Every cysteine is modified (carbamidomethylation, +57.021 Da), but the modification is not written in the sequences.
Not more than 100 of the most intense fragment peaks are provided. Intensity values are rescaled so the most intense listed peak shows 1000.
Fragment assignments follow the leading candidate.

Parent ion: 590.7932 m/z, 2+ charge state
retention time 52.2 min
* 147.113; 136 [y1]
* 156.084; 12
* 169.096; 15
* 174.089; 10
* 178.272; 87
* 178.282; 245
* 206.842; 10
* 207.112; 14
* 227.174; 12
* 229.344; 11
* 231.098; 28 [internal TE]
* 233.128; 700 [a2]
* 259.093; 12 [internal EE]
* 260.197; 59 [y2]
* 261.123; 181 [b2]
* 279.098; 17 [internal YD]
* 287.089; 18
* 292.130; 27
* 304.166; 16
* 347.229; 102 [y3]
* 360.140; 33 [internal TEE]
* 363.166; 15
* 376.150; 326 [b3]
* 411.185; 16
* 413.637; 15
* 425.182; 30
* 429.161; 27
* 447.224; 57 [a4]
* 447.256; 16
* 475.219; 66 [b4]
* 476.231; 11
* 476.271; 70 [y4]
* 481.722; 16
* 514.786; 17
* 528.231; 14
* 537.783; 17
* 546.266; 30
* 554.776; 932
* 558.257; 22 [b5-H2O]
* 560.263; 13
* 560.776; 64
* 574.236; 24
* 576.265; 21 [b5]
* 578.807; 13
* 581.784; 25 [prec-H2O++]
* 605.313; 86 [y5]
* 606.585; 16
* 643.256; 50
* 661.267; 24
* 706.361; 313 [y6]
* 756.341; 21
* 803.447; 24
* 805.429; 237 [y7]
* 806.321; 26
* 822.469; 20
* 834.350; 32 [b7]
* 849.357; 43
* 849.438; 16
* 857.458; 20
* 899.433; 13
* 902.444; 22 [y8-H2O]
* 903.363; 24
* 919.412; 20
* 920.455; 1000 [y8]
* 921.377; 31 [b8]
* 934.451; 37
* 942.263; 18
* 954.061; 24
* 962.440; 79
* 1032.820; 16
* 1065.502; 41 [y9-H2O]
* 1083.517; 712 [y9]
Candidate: PYDVTEESIK
Certainty: very high, 99%
Modifications: none | Calculated monoisotopic mass: 1179.5659 Da | Error: +5.0 ppm | Share of listed intensity explained: 66% | Bond coverage: 9 of 9 | Source protein: Eukaryotic translation initiation factor 4B (EIF4B, P23588) | Taxon: Homo sapiens | Observed mass: 1179.572 Da | Peptide ends: one end was not made by the enzyme | Residues the ladder does not order: none

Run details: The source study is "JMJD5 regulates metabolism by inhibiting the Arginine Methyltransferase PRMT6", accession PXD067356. Species in the dataset: Homo sapiens and Mus musculus. Sample conditions: genotype: JMJD5 wild type. Protein digestion was performed with trypsin. Mass spectrometer Orbitrap Fusion Lumos, fragmentation HCD.